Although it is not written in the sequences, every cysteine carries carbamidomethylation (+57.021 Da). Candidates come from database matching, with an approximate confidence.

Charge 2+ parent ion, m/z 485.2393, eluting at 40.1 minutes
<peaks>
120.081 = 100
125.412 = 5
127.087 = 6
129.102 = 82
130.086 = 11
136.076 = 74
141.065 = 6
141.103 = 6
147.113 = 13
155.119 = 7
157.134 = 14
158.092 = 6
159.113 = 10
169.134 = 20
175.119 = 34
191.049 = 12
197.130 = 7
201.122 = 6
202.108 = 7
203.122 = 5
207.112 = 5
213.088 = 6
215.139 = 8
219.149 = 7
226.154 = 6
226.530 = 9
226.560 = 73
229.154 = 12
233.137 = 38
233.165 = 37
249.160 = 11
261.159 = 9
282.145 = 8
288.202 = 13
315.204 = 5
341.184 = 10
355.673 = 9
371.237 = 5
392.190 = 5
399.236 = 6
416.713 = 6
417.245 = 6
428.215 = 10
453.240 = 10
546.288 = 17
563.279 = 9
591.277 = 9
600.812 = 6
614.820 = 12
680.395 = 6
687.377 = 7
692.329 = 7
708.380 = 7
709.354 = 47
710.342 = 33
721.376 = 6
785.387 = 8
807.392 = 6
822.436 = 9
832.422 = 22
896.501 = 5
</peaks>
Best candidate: M(ox)LYEELR
Reliability: very high
Other possibilities: none close
PTMs: oxidation on M1
Theoretical neutral mass: 968.4637 Da
Error: +0.3 ppm
Backbone bonds with an ion: 6 of 6
Protein match: DUF4127 domain-containing protein (CBS1_02575, A0ABX5QRN5)
Position in protein: 426-432
Taxon: Fervidobacterium changbaicum
Neutral mass: 968.464 Da
Order taken from the database: none
Peak annotations:
y1	175.119
y2	288.202
y3	417.245
y4	546.288
y5	709.354
y6	822.436
y1-NH3	158.092
y3-H2O	399.236
y5-NH3	692.329
b2-CH4SO	197.130
precursor-CH4SO²⁺	453.240
Y immonium	136.076

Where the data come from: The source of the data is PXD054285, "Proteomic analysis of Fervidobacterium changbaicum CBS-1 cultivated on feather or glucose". Sample from Fervidobacterium changbaicum. The sample: strain: CBS-1; genome: CP026721. Peptides were produced with trypsin as the protease. Instrument for these spectra: Orbitrap Exploris 480.